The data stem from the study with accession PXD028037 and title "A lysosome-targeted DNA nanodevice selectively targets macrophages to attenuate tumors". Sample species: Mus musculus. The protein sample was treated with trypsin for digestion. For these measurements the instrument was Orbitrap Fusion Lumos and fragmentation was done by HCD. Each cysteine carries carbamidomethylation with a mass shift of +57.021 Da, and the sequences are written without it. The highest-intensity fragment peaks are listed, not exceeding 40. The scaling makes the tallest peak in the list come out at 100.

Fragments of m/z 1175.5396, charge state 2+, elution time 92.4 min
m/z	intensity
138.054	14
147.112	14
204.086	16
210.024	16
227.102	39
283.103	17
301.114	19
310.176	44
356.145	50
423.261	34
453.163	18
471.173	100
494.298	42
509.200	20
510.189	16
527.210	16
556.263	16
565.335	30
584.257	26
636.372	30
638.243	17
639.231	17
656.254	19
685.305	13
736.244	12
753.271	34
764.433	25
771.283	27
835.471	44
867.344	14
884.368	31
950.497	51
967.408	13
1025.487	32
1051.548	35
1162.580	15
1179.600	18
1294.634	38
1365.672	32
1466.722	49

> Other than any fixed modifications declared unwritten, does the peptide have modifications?
Yes, the following: deamidation on N14.

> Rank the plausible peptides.
EGNPEEDITADQTN[Deamidated]AQAAALYK
Conf.: 0.99

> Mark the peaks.
147.112,y1
310.176,y2
423.261,y3
494.298,y4
565.335,y5
636.372,y6
764.433,y7
835.471,y8
950.497,y9
1051.548,y10
1179.600,y11
1294.634,y12
1365.672,y13
1466.722,y14
1025.487,y19++
301.114,b3
527.210,b5
656.254,b6
771.283,b7
884.368,b8
1162.580,y11-NH3
283.103,b3-H2O
509.200,b5-H2O
510.189,b5-NH3
638.243,b6-H2O
639.231,b6-NH3
753.271,b7-H2O
867.344,b8-NH3
967.408,b9-H2O
227.102,int. PE
356.145,int. PEE
471.173,int. PEED
584.257,int. PEEDI
685.305,int. PEEDIT

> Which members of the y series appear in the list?
y1, y2, y3, y4, y5, y6, y7, y8, y9, y10, y11, y12, y13, y14 and y19.